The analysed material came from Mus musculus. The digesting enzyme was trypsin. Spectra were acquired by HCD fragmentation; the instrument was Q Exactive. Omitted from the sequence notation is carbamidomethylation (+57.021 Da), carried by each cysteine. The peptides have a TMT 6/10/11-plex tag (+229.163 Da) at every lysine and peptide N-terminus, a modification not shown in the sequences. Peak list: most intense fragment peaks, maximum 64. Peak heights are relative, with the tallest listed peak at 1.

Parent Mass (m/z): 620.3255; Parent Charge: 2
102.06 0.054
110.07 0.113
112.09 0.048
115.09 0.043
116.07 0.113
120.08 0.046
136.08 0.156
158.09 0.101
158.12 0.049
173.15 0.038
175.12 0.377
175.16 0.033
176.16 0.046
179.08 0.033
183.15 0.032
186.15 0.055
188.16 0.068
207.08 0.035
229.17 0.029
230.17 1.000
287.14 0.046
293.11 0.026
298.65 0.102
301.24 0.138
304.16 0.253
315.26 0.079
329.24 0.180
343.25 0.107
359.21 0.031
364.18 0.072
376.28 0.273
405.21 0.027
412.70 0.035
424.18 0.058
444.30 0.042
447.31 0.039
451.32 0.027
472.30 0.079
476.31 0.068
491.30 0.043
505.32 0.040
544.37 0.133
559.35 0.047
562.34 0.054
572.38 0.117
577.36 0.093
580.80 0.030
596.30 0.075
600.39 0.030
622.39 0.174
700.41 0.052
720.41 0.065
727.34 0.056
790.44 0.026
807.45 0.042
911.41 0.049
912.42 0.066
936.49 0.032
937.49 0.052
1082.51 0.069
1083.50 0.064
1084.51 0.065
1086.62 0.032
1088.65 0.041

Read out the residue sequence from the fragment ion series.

Taking the precursor at m/z 620.3255 with its charge of 2+, we get a neutral mass of 1238.636 Da.

The y series is read from the C-terminus and starts from water plus a proton (19.018):
y1 175.12: +156.10 = R
y2 304.16: +129.04 = E
y? 911.41: +607.25 = an unread stretch
What is left from the last y ion to MH+: 328.23 = V with the terminal +229.16

The b series is read from the N-terminus and starts from a proton (1.007):
b1 329.24: +328.23 = V with the terminal +229.16
b2 476.31: +147.07 = F
b3 577.36: +101.05 = T
b4 720.41: +143.05 = E(+14.02)
b5 807.45: +87.04 = S
b6 936.49: +129.04 = E
Spacing between the final b ion and MH+ minus water: 285.14 = tentatively E + R, or V + W, order unknown

Assigned peptide VFTE(+14.02)SEER, theoretical mass 1238.635 Da.

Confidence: 90%
Identified fragments:
175.12: y1+
304.16: y2+
911.41: y7+
329.24: b1+
476.31: b2+
577.36: b3+
720.41: b4+
807.45: b5+
936.49: b6+
158.09: y1-NH3+
287.14: y2-NH3+
559.35: b3-H2O+
301.24: a1+
102.06: immonium E
112.09: immonium R-NH3
120.08: immonium F
230.17: cleaved tag